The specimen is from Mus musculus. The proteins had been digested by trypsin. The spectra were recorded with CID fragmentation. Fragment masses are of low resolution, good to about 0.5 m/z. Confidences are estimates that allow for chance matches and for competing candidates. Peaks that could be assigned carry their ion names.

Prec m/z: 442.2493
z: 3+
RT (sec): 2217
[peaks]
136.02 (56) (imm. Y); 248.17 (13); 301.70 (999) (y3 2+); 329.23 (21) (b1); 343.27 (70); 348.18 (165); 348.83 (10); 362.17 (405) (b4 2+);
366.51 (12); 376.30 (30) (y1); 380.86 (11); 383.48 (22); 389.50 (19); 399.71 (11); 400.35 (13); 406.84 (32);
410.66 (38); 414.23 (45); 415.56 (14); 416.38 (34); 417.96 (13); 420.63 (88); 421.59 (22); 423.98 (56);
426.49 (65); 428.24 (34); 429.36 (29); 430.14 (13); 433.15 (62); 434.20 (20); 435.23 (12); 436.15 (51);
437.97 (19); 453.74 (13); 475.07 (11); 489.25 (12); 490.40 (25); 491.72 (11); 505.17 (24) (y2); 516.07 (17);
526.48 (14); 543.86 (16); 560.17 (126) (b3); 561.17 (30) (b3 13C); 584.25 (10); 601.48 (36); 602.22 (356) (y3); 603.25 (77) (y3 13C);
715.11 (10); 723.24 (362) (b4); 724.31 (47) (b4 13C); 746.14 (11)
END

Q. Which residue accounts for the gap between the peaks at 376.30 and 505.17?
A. It works out to 128.87, which fits glutamate (E) (residue mass 129.04).

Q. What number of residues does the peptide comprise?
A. It has 7 residues.

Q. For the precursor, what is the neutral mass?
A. Applying (m/z − 1.00728) × 3 yields 1323.726 Da.

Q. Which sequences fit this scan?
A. [TMT6plex]-VC[Carbamidomethyl]AYPEK[TMT6plex]
Posterior probability: 99%

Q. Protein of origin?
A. WD repeat-containing protein 47 (Wdr47, Q8CGF6), residues 633 to 639.

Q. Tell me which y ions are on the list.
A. y1, y2 and y3.

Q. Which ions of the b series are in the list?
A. b1, b3 and b4.

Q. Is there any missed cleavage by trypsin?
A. Zero missed sites.